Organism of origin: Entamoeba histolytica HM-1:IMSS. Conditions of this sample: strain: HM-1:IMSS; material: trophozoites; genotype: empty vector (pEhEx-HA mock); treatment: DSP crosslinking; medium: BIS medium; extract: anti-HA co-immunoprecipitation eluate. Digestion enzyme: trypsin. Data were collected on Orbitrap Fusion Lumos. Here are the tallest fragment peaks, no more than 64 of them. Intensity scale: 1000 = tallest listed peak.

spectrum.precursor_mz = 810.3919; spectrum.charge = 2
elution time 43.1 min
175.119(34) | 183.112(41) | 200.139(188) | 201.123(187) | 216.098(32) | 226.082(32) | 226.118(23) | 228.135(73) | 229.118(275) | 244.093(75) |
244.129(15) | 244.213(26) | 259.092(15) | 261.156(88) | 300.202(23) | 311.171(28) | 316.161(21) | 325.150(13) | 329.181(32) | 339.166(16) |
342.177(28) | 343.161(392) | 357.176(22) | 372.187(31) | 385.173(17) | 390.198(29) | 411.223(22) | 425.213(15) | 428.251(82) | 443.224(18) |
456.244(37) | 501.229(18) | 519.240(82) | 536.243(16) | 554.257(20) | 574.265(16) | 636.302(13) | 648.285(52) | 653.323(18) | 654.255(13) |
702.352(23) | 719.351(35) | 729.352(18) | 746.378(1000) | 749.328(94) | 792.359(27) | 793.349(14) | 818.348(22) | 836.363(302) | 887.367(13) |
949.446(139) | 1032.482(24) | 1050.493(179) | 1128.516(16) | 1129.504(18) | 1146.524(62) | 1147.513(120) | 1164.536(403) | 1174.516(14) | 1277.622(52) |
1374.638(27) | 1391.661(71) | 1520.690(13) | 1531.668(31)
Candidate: VENINTLSTEEENK
Chance of being right: 99%
Mods: none | Formula: C66H110N18O29 | Monoisotopic mass: 1618.7686 Da | Precursor error: +0.4 ppm | Explained intensity: 69% | Bond coverage: 11 of 13 | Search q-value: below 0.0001 | Measured neutral mass: 1618.769 Da
Fragment ions:
ion	m/z
y2	261.156
y3	390.198
y4	519.240
y5	648.285
y6	749.328
y7	836.363
y8	949.446
y9	1050.493
y10	1164.536
y11	1277.622
y12	1391.661
b2	229.118
b3	343.161
b4	456.244
y2-NH3	244.129
y3-H2O	372.187
y4-H2O	501.229
y7-H2O	818.348
y9-H2O	1032.482
y10-H2O	1146.524
y10-NH3	1147.513
y10-NH3++	574.265
y12-NH3	1374.638
b3-H2O	325.150
b6-H2O	653.323
a2	201.123
a4	428.251
int(NI-CO)	200.139
int(NT)	216.098
int(EN-H2O)	226.082
int(NI)	228.135
int(EN)	244.093
int(EE)	259.092
int(INT-H2O)	311.171
int(INT)	329.181
int(ENI-H2O)	339.166
int(NIN)	342.177
int(ENI)	357.176
int(NINT)	443.224